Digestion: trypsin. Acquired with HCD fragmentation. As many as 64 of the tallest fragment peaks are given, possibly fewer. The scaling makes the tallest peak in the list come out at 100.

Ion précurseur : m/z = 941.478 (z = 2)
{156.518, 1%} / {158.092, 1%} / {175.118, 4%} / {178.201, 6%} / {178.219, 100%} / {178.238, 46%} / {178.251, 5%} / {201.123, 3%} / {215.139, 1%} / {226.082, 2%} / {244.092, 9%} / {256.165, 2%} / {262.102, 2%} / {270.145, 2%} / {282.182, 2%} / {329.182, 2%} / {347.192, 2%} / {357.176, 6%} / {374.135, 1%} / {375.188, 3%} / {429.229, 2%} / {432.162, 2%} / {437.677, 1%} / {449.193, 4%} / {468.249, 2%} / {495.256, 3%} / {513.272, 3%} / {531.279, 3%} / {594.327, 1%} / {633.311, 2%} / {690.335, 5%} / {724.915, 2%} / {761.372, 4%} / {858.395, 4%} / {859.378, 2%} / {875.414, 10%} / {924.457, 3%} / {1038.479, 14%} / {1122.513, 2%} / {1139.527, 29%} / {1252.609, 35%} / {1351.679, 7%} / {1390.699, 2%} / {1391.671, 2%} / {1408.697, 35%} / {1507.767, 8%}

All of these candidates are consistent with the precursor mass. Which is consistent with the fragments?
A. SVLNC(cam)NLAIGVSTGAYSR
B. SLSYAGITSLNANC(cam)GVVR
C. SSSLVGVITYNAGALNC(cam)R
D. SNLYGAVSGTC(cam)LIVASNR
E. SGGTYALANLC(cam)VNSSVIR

Answer: C
The matched b and y ions number 1 for A, 2 for B, 15 for C, 1 for D and 1 for E.

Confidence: 99%
Labelled peaks:
y1-NH3: 158.092
y1: 175.118
internal SL: 201.123
internal IT: 215.139
b3-H2O: 244.092
internal VGV: 256.165
b3: 262.102
a4: 347.192
b4-H2O: 357.176
b4: 375.188
y3-NH3: 432.162
y3: 449.193
b6: 531.279
y5: 633.311
y6: 690.335
y7: 761.372
y8-NH3: 858.395
y8: 875.414
y9: 1038.479
y10: 1139.527
y11: 1252.609
y12: 1351.679
y13-H2O: 1390.699
y13-NH3: 1391.671
y13: 1408.697
y14: 1507.767